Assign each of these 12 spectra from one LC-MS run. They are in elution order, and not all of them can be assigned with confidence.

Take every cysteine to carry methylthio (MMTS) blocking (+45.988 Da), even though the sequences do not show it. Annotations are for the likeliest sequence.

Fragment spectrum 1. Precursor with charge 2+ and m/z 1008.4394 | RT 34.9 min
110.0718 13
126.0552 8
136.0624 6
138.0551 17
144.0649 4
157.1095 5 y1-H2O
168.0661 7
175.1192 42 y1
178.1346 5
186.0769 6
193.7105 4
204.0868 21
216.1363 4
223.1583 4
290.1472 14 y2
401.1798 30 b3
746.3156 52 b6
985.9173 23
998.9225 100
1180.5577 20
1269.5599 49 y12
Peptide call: REDVMDATTSSQTSSEDR as its M+1 isotope
Confidence: 0.60
Lower-ranked matches: something unlisted - 0.40

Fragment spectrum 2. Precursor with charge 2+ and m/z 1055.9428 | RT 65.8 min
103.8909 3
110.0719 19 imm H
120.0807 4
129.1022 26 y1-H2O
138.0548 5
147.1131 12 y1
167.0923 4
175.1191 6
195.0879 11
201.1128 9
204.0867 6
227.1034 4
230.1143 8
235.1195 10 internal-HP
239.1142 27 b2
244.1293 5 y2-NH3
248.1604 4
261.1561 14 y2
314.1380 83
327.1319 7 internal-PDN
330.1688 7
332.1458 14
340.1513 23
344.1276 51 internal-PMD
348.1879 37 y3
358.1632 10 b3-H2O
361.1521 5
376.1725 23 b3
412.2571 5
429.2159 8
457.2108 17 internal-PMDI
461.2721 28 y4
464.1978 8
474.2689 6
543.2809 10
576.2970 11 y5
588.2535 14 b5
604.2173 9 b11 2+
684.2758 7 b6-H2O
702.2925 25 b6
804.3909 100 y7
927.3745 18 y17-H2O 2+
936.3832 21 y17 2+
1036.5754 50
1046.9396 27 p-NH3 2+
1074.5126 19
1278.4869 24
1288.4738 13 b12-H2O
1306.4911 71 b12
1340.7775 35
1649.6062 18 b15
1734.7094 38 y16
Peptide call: HTHPDNPDCSGVPMDISNK as its M+1 isotope
Confidence: 0.99
Matched intensity: 65% | From protein: Transmembrane 9 superfamily member (TM9SF2, A0A8V0XMH2) | Order not shown by the fragments: H1-T2, P4-D5, P7-G11, P13-M14

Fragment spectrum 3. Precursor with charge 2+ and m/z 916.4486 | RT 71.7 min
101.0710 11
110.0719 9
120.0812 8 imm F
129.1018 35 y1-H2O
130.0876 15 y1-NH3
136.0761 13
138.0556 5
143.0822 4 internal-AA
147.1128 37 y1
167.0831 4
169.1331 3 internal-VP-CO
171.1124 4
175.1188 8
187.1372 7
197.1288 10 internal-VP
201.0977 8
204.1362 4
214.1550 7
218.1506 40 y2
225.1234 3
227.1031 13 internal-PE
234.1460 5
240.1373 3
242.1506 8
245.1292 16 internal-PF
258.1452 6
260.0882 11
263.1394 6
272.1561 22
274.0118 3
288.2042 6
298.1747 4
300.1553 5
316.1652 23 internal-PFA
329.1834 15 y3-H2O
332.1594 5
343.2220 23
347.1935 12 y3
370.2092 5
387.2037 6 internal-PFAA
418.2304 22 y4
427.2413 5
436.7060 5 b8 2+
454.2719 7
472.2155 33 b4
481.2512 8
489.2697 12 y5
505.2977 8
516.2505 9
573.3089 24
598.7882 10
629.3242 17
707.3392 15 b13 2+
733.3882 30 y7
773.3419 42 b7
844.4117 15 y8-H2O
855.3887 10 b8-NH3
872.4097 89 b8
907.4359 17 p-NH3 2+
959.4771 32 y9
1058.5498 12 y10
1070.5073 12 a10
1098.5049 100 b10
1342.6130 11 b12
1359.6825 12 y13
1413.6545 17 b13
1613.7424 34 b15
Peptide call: READATEVPEPFAAEAK as its M+1 isotope
Confidence: 0.99
Matched intensity: 73% | From protein: Staphylococcal nuclease domain-containing protein 1 (Q90XD9) | Order not shown by the fragments: R1-D4, A5-E7, P9-E10, P11-F12

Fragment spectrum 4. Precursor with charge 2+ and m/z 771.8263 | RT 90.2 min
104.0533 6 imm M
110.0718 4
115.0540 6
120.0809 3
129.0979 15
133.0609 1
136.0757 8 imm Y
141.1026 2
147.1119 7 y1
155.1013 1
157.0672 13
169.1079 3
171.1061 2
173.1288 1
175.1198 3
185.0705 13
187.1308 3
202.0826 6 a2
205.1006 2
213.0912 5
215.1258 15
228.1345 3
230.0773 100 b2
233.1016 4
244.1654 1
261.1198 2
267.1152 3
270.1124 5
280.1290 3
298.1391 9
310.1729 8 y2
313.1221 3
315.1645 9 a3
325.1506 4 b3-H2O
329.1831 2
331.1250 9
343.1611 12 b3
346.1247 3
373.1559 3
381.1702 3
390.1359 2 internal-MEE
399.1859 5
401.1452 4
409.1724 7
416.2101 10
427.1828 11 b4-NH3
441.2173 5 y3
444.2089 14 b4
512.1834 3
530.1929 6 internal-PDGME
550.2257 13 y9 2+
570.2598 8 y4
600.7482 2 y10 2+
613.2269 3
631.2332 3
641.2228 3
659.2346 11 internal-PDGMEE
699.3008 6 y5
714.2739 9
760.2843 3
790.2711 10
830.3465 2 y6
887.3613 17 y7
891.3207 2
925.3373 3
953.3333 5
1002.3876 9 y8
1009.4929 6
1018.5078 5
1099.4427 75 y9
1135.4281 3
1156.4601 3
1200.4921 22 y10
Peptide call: NN(+0.98)ITPDGMEEMYK
Confidence: 0.75
Lower-ranked matches: N(+0.98)NITPDGMEEMYK - 0.25
The fragments leave the site open.
From protein: Large ribosomal subunit protein uL18 (RPL5, P22451)

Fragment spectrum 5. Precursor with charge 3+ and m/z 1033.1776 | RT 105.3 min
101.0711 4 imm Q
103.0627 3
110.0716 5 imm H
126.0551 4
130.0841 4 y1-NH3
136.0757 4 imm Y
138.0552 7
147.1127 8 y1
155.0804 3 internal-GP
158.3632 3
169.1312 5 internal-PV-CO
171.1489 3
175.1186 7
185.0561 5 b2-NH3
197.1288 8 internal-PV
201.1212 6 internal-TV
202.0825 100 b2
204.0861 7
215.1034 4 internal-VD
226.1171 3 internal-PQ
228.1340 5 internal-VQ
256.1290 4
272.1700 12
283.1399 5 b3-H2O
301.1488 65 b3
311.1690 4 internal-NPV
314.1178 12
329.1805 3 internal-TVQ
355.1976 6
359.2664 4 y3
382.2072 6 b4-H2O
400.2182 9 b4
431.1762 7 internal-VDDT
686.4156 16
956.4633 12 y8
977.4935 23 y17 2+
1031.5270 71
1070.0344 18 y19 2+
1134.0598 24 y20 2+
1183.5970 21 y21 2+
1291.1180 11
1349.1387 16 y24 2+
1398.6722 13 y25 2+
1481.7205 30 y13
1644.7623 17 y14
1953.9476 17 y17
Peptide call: SNVVDDTVQANPVLYGPQDKPDHCVVIK as its M+1 isotope
Confidence: 0.90
Matched intensity: 74% | From protein: inositol-3-phosphate synthase (ISYNA1, A0A8V1A7J6) | Order not shown by the fragments: S1-N2, D5-T7, A10-N11, P12-L14, G16-K20, P21-V25, V26-I27

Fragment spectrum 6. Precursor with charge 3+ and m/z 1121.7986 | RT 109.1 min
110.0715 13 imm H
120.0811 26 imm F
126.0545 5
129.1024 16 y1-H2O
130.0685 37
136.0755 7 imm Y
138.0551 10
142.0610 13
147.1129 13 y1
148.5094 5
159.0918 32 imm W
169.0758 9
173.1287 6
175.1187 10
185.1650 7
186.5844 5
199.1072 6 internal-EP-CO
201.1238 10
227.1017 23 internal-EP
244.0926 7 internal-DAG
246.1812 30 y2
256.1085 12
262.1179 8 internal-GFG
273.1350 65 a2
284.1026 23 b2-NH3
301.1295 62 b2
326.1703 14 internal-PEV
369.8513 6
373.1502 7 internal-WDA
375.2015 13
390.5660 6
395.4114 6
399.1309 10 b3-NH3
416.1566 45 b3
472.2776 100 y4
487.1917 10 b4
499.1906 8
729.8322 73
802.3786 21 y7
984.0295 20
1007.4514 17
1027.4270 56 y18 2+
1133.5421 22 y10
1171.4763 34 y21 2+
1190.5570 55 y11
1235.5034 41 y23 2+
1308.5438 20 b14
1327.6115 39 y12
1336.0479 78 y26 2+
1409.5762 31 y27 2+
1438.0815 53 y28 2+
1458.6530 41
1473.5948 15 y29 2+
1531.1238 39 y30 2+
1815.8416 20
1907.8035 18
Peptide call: NWDAGFGGSGASSNPCSETYHGPYANSEPEVK as its M+2 isotope
Confidence: 0.90
Matched intensity: 74% | Order not shown by the fragments: N1-W2, G7-S9, G10-A11, S12-N14, P15-Y20, P23-A25, N26-E28, P29-E30

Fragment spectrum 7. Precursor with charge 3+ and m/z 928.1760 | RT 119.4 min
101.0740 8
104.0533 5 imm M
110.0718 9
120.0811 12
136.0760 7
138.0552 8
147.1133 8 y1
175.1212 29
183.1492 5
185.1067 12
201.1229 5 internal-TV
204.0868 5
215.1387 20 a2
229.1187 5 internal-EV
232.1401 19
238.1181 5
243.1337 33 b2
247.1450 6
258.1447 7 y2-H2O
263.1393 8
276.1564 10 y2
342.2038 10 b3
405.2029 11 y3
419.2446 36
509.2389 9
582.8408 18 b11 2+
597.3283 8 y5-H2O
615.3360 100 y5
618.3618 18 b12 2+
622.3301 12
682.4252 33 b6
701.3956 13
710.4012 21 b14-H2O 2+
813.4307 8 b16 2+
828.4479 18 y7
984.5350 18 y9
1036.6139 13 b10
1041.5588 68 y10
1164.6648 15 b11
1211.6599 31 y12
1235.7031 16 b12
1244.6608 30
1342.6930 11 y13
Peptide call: IEVALRPGTVQATTMGIGGVNVPLEEK as its M+3 isotope
Confidence: 0.99
Matched intensity: 69% | From protein: CB1 cannabinoid receptor-interacting protein 1 (CNRIP1, E1BU35) | Order not shown by the fragments: I1-E2, A4-R6, P7-V10, G19-V20, N21-V22, P23-L24

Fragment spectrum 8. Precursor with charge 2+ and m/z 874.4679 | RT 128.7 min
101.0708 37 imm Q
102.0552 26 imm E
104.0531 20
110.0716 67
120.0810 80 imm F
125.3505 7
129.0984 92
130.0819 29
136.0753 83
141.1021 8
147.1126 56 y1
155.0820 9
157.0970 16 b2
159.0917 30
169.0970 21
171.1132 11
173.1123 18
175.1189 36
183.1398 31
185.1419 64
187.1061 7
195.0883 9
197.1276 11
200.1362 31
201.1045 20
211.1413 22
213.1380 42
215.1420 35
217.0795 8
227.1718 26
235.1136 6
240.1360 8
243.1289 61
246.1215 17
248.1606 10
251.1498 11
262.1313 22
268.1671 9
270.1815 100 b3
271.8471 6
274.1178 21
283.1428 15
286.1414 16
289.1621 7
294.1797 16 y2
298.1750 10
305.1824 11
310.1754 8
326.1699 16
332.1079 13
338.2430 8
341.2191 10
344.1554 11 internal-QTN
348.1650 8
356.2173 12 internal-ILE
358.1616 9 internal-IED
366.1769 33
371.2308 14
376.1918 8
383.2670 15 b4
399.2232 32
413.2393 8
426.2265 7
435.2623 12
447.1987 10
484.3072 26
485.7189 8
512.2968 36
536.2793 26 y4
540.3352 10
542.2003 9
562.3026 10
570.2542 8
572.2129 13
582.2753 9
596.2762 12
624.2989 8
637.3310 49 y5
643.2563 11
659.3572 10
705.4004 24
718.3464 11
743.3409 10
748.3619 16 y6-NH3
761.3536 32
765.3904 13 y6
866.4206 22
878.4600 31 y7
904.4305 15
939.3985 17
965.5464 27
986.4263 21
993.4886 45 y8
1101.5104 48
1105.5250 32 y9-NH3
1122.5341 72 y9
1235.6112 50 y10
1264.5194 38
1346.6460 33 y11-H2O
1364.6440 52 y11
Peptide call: GVILEIEDLQTNQFK as its M+1 isotope
Confidence: 0.99
Matched intensity: 33% | From protein: IQ motif containing GTPase activating protein 2 (IQGAP2, A0A8V0Y7K9) | Order not shown by the fragments: G1-V2, N12-Q13

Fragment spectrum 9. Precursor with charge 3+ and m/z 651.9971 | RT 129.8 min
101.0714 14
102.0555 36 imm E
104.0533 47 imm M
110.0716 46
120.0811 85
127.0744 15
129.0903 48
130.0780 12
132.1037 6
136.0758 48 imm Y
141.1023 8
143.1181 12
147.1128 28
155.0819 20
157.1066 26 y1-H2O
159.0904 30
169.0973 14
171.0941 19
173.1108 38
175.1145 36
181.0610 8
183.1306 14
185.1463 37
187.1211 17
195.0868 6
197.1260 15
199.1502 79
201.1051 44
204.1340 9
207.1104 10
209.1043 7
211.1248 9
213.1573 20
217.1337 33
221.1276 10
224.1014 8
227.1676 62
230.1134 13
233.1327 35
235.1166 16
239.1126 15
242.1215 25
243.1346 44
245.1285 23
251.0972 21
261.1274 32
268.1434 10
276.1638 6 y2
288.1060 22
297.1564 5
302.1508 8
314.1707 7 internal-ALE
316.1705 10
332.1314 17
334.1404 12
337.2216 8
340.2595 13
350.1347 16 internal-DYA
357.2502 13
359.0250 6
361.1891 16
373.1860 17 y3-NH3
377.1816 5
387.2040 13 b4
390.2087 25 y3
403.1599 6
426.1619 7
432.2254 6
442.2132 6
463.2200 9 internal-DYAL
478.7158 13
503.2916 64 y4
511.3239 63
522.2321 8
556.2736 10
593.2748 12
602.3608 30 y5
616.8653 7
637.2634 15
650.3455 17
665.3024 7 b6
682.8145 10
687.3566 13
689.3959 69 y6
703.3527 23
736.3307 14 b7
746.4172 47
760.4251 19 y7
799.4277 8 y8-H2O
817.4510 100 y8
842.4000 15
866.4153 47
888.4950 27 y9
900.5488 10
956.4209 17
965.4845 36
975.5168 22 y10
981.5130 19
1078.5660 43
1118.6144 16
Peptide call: VGMVDYALESAGASVINTR as its M+1 isotope
Confidence: 0.99
Matched intensity: 27% | From protein: Sad1 and UNC84 domain containing 2 (SUN2, A0A8V0YMK5) | Order not shown by the fragments: V1-V4, D5-Y6, L8-E9, T18-R19

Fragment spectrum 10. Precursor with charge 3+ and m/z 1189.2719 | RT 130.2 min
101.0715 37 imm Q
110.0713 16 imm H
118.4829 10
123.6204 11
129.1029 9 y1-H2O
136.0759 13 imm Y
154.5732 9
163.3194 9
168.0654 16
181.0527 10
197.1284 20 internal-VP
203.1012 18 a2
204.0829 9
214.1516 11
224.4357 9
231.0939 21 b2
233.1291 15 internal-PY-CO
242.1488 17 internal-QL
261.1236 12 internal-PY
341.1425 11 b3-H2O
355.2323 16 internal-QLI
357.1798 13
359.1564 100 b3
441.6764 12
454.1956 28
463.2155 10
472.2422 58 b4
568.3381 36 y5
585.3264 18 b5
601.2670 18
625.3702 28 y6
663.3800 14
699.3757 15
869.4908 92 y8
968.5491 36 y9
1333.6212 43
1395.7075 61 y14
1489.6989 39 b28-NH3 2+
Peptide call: TEQLIIQAPNSHPDIYSPYPSGADVPFGPPLNK as its M+3 isotope
Confidence: 0.85
Lower-ranked matches: something unlisted - 0.15
Matched intensity: 73% | From protein: NPC intracellular cholesterol transporter 1 (NPC1, A0A8V0XI63) | Order not shown by the fragments: T1-E2, I6-Y19, P20-D24, P26-F27, P29-K33

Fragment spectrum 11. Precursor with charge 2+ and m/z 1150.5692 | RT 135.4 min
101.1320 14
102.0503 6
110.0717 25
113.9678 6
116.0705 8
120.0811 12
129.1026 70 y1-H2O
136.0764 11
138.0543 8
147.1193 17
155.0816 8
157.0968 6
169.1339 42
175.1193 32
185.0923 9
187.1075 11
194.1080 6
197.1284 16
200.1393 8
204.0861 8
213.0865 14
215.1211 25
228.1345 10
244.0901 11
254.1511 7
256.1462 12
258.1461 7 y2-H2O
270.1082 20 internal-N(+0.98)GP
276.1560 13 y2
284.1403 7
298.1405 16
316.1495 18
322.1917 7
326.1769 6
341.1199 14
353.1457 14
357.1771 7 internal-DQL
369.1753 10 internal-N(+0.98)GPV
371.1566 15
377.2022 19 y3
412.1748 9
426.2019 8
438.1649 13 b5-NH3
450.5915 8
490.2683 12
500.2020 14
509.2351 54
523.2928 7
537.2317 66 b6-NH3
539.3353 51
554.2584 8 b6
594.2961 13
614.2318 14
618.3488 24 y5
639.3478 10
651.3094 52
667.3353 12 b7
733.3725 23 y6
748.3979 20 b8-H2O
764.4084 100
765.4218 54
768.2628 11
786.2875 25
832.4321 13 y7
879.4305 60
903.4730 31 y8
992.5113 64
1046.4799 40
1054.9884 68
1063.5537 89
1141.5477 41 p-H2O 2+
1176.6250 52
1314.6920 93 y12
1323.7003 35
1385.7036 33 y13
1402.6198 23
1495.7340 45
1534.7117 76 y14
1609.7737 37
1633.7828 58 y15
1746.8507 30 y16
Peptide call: QGN(+0.98)GPVLVCAPSNIAVDQLTEK
Confidence: 0.90
Error: +2.2 ppm | Matched intensity: 33% | From protein: ATP-dependent helicase RENT1 (UPF1, A0A8V1AHU8) | Order not shown by the fragments: Q1-V6, P11-I14, Q18-L19, E21-K22

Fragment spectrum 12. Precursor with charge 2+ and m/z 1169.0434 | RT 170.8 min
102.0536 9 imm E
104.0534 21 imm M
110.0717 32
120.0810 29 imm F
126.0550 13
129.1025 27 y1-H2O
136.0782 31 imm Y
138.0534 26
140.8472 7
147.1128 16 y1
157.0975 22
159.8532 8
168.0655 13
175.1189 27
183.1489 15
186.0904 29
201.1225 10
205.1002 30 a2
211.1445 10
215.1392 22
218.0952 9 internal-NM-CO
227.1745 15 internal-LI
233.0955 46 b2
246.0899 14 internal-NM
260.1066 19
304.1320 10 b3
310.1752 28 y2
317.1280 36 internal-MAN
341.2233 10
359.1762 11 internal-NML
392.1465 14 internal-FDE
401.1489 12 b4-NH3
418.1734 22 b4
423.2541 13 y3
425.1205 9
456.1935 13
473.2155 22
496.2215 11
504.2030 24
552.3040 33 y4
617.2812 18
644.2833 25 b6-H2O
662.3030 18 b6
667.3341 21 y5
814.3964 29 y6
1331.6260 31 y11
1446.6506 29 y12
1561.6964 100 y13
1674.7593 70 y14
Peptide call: TMANMLIDDTSSEIFDELYK as its M+1 isotope
Confidence: 0.99
Matched intensity: 68% | From protein: TNF alpha induced protein 8 like 3 (TNFAIP8L3, A0A3Q3AZP2) | Order not shown by the fragments: T1-M2, M5-L6, T10-I14

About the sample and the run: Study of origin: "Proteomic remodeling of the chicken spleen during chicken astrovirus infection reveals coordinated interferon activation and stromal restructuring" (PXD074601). The biological source of the sample is Gallus gallus. Sample conditions: strain: specific-pathogen-free White Leghorn; material: spleen; time: 4 days post-infection. Enzyme: trypsin. Spectrometer: Q Exactive.